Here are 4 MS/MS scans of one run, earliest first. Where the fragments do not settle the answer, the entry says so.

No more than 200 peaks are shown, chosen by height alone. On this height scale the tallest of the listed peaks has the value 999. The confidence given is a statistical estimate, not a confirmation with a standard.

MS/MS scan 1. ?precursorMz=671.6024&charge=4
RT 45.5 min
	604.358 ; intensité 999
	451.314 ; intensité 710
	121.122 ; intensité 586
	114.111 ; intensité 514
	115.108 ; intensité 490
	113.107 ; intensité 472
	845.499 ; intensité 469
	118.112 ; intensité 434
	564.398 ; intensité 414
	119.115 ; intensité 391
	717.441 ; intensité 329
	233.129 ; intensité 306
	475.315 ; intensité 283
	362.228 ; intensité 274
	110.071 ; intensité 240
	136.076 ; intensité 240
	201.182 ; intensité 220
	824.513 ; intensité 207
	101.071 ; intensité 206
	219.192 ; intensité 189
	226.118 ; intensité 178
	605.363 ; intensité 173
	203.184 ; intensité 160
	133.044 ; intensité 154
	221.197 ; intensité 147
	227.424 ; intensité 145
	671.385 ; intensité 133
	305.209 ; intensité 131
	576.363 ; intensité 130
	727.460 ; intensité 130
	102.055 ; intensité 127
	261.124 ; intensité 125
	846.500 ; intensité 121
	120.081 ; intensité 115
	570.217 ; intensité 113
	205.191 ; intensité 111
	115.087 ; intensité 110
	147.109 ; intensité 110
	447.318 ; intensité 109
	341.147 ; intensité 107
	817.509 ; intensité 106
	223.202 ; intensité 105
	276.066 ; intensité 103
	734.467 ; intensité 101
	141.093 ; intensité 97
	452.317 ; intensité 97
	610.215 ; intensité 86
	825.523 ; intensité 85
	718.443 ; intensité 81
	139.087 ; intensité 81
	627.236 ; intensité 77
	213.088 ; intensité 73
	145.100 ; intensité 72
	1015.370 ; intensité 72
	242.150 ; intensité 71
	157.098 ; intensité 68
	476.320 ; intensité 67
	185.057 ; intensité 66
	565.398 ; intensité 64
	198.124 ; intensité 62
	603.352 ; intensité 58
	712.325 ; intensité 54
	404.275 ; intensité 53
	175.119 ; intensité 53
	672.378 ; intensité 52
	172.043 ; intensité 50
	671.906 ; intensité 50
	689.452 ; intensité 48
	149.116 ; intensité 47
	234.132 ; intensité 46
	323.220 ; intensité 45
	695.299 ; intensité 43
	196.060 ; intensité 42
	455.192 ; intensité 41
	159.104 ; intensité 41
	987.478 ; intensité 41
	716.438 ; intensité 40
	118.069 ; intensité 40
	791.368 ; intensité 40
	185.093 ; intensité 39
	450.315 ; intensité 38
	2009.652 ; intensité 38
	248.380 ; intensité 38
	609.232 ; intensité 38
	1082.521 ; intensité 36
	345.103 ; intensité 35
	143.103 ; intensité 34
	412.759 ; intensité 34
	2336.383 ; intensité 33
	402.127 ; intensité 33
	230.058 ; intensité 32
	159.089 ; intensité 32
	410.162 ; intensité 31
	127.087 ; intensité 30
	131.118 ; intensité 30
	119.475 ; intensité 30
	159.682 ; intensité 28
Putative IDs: {"(itraq8)-GLELQPQDNN(deam)GLC(cam)DPYIK(itraq8)": "tentative", "(itraq8)-GLELQPQDNNGLC(cam)DPYIK(itraq8) as its M+1 isotope": "doubtful", "(itraq8)-GLELQPQDN(deam)NGLC(cam)DPYIK(itraq8)": "doubtful"}
Identified fragments (best match): 604.358 b3, 451.314 y1, 121.122 reporter ion, 114.111 reporter ion, 115.108 reporter ion, 113.107 reporter ion, 845.499 b5, 118.112 reporter ion, 564.398 y2, 119.115 reporter ion, 717.441 b4, 475.315 b2, 362.228 b1, 136.076 imm(Y), 824.513 y4, 101.071 imm(Q), 226.118 int(QP), 605.363 b3 isotope, 133.044 imm(C(cam)), 305.209 cleaved tag, 576.363 a3, 727.460 y3, 102.055 imm(E), 846.500 b5 isotope, 447.318 a2, 452.317 y1 isotope, 825.523 y4 isotope, 718.443 b4 isotope, 627.236 int(PQDNN(deam)G), 242.150 int(LQ), 476.320 b2 isotope, 565.398 y2 isotope, 198.124 int(QP-CO), 345.103 int(DNN(deam)), 412.759 y4^2+

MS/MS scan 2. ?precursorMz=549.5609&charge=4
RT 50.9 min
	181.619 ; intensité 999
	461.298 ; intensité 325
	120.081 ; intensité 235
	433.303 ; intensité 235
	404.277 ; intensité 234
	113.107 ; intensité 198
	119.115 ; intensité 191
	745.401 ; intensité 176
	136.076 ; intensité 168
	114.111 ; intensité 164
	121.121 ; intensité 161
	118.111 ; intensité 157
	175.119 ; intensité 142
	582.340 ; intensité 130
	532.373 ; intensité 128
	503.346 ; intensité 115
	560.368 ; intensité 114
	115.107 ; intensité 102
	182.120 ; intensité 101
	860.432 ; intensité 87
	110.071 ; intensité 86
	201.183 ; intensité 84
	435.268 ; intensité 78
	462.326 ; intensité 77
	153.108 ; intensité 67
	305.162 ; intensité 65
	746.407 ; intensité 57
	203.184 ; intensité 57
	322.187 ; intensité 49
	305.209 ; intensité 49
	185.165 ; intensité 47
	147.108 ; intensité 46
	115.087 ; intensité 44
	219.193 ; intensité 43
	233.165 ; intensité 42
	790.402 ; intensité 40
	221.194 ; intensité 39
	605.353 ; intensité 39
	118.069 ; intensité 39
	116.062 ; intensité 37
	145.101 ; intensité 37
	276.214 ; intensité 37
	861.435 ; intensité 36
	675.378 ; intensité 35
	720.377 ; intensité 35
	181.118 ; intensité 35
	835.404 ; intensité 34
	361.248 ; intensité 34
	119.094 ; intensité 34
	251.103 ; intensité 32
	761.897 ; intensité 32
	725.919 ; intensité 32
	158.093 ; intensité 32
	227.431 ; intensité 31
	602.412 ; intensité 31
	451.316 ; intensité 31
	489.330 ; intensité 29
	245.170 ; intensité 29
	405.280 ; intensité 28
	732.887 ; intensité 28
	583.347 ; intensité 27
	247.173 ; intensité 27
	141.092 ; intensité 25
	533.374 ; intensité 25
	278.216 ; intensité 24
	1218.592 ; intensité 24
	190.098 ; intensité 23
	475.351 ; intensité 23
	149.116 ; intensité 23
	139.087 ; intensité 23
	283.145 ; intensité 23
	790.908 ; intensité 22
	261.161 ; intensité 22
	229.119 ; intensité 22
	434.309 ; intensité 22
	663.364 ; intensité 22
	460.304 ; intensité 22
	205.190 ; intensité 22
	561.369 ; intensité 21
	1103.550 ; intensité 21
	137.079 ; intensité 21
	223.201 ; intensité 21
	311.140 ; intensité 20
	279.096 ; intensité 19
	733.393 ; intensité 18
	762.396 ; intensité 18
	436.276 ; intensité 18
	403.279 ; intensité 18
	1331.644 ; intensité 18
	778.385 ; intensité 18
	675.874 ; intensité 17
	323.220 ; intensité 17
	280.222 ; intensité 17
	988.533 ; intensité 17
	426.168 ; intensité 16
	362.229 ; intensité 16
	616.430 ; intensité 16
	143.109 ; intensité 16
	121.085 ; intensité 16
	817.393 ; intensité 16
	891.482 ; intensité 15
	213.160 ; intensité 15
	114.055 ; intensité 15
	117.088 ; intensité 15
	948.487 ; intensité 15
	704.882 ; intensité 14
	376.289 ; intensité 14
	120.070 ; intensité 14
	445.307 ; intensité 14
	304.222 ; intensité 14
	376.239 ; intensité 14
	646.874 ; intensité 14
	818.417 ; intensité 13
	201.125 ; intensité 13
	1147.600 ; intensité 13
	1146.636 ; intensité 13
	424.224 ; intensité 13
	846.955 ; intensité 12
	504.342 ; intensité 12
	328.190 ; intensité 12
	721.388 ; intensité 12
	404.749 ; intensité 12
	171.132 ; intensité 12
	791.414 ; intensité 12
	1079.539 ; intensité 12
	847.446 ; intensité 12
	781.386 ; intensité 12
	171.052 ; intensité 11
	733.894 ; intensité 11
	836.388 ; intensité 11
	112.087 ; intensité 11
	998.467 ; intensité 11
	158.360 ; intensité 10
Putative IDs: {"(itraq8)-VVLDD(cam)K(itraq8)DYFLFR": "tentative", "(itraq8)-VVLDDK(itraq8)D(cam)YFLFR": "doubtful", "(itraq8)-VVLD(cam)DK(itraq8)DYFLFR": "doubtful"}
Identified fragments (best match): 404.277 b1, 113.107 reporter ion, 119.115 reporter ion, 745.401 y5, 136.076 imm(Y), 114.111 reporter ion, 121.121 reporter ion, 118.111 reporter ion, 175.119 y1, 582.340 y4, 503.346 b2, 115.107 reporter ion, 860.432 y6, 435.268 y3, 305.162 y2-NH3, 746.407 y5 isotope, 322.187 y2, 305.209 cleaved tag, 790.402 y9^2+, 861.435 y6 isotope, 720.377 int(DD(cam)K(itraq8)), 835.404 int(DD(cam)K(itraq8)D), 725.919 b7^2+, 158.093 y1-NH3, 405.280 b1 isotope, 732.887 y8^2+, 583.347 y4 isotope, 475.351 a2, 790.908 y9^2+ isotope, 137.079 imm(Y) isotope, 733.393 y8^2+ isotope, 436.276 y3 isotope, 426.168 int(DYF), 616.430 b3, 376.289 a1, 646.874 y7^2+, 424.224 int(YFL), 846.955 y10^2+, 791.414 y9^2+ 2nd isotope, 781.386 y9-H2O^2+, 733.894 y8^2+ 2nd isotope, 112.087 imm(R-NH3)

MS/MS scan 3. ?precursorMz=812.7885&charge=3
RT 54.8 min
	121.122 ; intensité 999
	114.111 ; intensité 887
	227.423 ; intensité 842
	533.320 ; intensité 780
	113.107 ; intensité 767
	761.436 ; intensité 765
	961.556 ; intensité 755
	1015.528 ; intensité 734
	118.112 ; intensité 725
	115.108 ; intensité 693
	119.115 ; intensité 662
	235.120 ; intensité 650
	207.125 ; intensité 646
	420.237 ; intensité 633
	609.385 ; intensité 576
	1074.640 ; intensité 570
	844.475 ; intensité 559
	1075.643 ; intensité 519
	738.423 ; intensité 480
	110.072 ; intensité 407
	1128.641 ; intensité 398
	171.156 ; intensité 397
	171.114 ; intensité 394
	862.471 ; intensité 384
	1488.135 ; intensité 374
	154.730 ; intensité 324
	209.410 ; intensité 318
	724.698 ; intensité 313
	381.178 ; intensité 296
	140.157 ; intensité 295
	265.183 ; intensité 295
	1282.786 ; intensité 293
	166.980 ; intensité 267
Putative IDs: unidentified

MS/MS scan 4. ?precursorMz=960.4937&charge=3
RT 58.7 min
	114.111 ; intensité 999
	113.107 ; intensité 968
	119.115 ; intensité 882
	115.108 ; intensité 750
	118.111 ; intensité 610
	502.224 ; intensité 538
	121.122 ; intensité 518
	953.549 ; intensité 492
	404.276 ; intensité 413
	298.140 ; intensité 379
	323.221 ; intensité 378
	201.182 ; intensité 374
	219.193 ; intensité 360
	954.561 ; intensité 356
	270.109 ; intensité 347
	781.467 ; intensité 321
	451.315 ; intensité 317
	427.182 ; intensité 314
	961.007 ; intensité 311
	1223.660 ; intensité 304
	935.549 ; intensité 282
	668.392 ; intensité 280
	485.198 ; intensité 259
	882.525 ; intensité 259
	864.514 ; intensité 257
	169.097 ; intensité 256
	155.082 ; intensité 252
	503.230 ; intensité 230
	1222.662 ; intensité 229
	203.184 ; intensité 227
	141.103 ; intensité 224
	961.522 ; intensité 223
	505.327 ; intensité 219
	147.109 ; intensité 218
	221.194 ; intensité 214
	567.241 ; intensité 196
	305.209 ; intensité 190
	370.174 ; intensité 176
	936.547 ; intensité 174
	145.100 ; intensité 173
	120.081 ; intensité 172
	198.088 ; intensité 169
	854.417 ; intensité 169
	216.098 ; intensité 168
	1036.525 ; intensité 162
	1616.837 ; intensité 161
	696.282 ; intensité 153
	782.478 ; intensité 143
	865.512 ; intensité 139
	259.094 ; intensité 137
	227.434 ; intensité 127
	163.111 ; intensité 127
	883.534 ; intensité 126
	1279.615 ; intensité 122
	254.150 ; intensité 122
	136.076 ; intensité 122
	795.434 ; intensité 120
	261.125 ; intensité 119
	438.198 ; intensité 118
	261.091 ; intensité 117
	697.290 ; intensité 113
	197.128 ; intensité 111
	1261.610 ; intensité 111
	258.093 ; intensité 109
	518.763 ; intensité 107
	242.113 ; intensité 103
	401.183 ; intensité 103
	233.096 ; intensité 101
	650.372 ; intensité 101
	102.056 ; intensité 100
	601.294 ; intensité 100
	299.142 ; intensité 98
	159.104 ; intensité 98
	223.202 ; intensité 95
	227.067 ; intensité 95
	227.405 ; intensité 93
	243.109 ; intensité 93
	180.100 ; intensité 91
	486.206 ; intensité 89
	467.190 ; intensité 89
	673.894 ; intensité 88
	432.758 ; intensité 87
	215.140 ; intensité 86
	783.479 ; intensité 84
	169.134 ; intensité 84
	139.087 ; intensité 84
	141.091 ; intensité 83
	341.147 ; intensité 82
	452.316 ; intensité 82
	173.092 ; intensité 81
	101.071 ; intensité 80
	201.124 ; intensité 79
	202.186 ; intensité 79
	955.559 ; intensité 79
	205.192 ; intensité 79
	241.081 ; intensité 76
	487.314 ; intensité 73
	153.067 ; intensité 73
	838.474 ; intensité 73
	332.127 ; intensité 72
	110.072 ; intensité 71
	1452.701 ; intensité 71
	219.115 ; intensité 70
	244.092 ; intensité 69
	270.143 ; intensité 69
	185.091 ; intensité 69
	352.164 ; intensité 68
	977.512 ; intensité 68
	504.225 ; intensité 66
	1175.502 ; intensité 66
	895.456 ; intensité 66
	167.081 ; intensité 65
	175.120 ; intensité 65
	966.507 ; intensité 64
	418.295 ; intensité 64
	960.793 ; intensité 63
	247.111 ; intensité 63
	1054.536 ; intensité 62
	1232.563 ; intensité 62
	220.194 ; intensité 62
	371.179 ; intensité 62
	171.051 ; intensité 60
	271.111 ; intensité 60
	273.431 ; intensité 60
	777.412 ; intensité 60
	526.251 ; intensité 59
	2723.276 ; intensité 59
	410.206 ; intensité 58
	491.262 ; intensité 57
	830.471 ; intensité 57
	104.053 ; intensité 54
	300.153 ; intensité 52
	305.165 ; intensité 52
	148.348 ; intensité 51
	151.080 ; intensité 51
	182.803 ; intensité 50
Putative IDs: {"(itraq8)-VTYLTAPGDPAEEVLGTIM(ox)VPGSQN": "tentative", "(itraq8)-VTYLTAPGDP(ox)AEEVLGTIMVPGSQN": "tentative"}
Identified fragments (best match): 114.111 reporter ion, 113.107 reporter ion, 119.115 reporter ion, 115.108 reporter ion, 118.111 reporter ion, 502.224 y5, 121.122 reporter ion, 953.549 b6, 404.276 b1, 298.140 int(PAE), 954.561 b6 isotope, 270.109 int(PGD), 781.467 b4, 427.182 int(PAEE), 1223.660 b9 isotope, 935.549 b6-H2O, 668.392 b3, 485.198 y5-NH3, 882.525 b5, 864.514 b5-H2O, 503.230 y5 isotope, 1222.662 b9, 505.327 b2, 567.241 int(PGDPAE), 370.174 int(PGSQ), 936.547 b6-H2O isotope, 865.512 b5-H2O isotope, 883.534 b5 isotope, 254.150 int(VPG), 136.076 imm(Y), 438.198 int(PGDPA), 242.113 int(PGS), 401.183 int(M(ox)VPG), 650.372 b3-H2O, 102.056 imm(E), 601.294 y6, 299.142 int(PAE) isotope, 243.109 y2-H2O, 486.206 y5-NH3 isotope, 341.147 int(APGD), 101.071 imm(Q), 955.559 b6 2nd isotope, 487.314 b2-H2O, 244.092 y2-NH3, 270.143 int(TAP), 371.179 int(PGSQ) isotope, 271.111 int(PGD) isotope, 526.251 int(PAEEV), 104.053 imm(M)

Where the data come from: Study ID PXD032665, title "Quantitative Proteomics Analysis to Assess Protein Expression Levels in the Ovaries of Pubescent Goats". The sample derives from Capra hircus. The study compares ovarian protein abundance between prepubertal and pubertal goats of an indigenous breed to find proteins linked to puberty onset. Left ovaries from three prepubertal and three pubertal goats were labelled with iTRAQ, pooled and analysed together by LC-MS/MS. Ovarian proteins extracted, trypsin digested, iTRAQ labelled and pooled; Easy-nLC 1200 C18 nano-LC (60 min gradient) coupled to Orbitrap Exploris 480, nano-ESI positive, data-dependent acquisition with HCD. Experimental condition: strain: Anhui white goat; material: ovary; itraq mix: prepubertal and pubertal ovaries. Digestion: trypsin.